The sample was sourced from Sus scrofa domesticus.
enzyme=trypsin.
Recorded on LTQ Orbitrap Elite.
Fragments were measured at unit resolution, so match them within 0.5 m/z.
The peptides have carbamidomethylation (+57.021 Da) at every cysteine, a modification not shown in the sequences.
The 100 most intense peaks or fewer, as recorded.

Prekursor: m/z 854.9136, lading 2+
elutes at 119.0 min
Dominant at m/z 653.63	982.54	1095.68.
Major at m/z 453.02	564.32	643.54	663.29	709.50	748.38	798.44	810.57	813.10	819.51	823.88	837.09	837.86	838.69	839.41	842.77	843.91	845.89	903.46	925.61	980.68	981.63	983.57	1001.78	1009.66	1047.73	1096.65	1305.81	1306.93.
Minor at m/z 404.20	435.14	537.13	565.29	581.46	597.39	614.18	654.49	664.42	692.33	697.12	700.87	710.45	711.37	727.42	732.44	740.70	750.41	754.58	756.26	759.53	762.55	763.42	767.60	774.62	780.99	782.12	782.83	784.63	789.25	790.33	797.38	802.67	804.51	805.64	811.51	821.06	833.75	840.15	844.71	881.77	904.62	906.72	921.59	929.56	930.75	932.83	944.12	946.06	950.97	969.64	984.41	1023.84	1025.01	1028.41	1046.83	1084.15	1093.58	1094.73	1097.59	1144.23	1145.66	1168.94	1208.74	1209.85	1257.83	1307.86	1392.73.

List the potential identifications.
SDGGSPILGYVVECQK - firm

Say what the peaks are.
435.14 = y3, 564.32 = y4, 663.29 = y5, 762.55 = y6, 925.61 = y7, 982.54 = y8, 1095.68 = y9, 1208.74 = y10, 1305.81 = y11, 653.63 = y11^2+, 1392.73 = y12, 697.12 = y12^2+, 404.20 = b5, 727.42 = b8, 1145.66 = b12, 929.56 = b10-18, 845.89 = parent-18^2+, 565.29 = y4 isotope, 763.42 = y6 isotope, 983.57 = y8 isotope, 1096.65 = y9 isotope, 1209.85 = y10 isotope, 1306.93 = y11 isotope